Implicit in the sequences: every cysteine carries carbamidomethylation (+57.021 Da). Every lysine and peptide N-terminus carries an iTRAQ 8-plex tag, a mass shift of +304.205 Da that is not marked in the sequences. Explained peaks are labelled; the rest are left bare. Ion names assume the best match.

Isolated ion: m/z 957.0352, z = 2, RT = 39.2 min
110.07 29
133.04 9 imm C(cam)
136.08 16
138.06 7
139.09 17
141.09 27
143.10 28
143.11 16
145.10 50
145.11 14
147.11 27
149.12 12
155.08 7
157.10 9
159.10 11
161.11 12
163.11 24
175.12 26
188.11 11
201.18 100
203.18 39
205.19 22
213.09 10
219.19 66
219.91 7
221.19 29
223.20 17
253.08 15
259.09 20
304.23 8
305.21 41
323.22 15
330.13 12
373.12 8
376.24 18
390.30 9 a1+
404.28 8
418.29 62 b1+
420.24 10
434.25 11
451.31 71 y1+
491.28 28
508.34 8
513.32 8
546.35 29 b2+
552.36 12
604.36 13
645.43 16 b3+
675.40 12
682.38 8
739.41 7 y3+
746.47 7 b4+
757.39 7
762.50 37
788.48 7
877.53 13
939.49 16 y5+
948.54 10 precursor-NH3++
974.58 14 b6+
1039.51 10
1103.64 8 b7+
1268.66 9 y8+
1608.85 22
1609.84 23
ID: LQVTLDEACQK
How sure: 0.99
Modifications: only the fixed ones | Chemical formula: C68[13C]14H141N21[15N]2O26S | Theoretical neutral mass: 1912.0549 Da | Matched intensity: 21% | Backbone bonds with an ion: 8 of 10 | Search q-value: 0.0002 | Source protein: E3 ubiquitin-protein ligase UBR4-like (C7M84_006443, A0A3R7M7G8) | Taxon: Penaeus vannamei | Precursor neutral mass: 1912.056 Da | Residues the ladder does not order: L5-D6, C9-Q10

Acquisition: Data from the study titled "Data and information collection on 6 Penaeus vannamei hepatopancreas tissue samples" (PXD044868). The sample analysed here came from Penaeus vannamei. Recorded for this sample: material: hepatopancreas; treatment: white spot syndrome virus infection; time: 12 h post infection. The peptides result from digestion with trypsin. The instrument used was Q Exactive HF.